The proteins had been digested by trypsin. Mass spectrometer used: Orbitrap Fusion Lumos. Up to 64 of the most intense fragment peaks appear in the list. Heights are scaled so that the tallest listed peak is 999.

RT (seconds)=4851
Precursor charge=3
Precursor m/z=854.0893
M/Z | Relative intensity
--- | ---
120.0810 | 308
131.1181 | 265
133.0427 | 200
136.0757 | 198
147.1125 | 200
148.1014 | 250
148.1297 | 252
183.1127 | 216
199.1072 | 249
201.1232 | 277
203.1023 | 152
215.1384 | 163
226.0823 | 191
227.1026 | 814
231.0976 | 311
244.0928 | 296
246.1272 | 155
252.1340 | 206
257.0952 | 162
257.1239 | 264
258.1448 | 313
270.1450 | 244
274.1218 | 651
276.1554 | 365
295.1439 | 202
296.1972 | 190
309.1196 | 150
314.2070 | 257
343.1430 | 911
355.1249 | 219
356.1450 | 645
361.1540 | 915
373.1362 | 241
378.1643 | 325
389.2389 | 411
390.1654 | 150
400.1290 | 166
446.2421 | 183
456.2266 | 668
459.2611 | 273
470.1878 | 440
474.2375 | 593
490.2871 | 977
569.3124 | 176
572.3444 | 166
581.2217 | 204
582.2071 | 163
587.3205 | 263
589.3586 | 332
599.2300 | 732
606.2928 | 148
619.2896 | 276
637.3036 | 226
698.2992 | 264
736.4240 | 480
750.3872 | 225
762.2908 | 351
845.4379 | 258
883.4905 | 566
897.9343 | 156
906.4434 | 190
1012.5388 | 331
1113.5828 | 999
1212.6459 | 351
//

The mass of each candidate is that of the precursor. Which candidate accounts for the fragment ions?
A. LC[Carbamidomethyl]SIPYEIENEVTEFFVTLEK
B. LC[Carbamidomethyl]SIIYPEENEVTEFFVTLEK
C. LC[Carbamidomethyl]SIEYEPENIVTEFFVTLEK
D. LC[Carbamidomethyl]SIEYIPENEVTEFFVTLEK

The peptide is LC[Carbamidomethyl]SIIYPEENEVTEFFVTLEK (B).

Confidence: 99%
What each peak is:
- y9, 1113.5828
- y4, 490.2871
- b3, 361.1540
- b3-H2O, 343.1430
- internal-PE, 227.1026
- internal-PEENE, 599.2300
- b4-H2O, 456.2266
- b2, 274.1218
- internal-PEE, 356.1450
- b4, 474.2375
- y7, 883.4905
- y6, 736.4240
- internal-PEEN, 470.1878
- y3, 389.2389
- y2, 276.1554
- y10, 1212.6459
- y5, 589.3586
- y8, 1012.5388
- internal-TEF, 378.1643
- y2-H2O, 258.1448
- internal-TE, 231.0976
- imm(F), 120.0810
- internal-EN, 244.0928
- internal-SI, 201.1232
- internal-PEENEV, 698.2992
- b5, 587.3205
- internal-SII, 314.2070
- internal-PE-CO, 199.1072
- internal-EEN, 373.1362
- b6, 750.3872
- internal-EEN-H2O, 355.1249
- internal-SI-H2O, 183.1127
- internal-FF, 295.1439
- y1, 147.1125
- imm(C(cam)), 133.0427
- imm(Y), 136.0757
- internal-EN-H2O, 226.0823
- internal-SII-H2O, 296.1972
- a4, 446.2421
- b5-H2O, 569.3124
- internal-TL, 215.1384
- a2, 246.1272
- internal-TE-CO, 203.1023
- internal-YPE, 390.1654